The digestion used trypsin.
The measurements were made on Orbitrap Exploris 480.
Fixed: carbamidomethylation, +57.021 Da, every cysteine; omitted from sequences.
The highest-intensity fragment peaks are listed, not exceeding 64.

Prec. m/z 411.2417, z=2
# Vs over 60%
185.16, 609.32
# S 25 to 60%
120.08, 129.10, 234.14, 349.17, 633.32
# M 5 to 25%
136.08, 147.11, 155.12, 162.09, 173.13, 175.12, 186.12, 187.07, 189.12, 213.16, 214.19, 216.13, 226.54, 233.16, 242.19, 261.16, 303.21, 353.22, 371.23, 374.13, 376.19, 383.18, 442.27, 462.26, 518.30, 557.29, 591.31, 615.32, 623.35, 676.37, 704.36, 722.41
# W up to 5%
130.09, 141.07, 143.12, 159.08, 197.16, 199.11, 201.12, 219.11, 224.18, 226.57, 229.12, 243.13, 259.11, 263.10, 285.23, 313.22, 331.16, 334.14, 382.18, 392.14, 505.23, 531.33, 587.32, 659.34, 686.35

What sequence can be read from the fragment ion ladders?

The uncharged mass of the precursor at m/z 411.2417 (2+) is 820.469 Da.

y series from the C-terminal end, starting value H2O + H+ (19.018):
y1 147.11: +128.09 = K
y2 234.14: +87.03 = S
y3 349.17: +115.03 = D
y4 462.26: +113.09 = L/I
y5 609.32: +147.06 = F
y6 722.41: +113.09 = L/I
The gap from the last y ion to the whole peptide (MH+) is 99.07, which corresponds to V

The sequence assigned to this spectrum is VIFLDSK, and its computed mass is 820.469 Da. These steps cannot tell L from I.

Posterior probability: 98%
Peak assignments: y1 (147.11), y2 (234.14), y3 (349.17), y4 (462.26), y5 (609.32), y6 (722.41), b2 (213.16), y1-H2O (129.10), y1-NH3 (130.09), y2-H2O (216.13), y3-H2O (331.16), y5-H2O (591.31), a2 (185.16), int. LD-CO (201.12), int. LD (229.12), int. IF-CO (233.16), int. IF (261.16), int. FLD (376.19), imm(F) (120.08)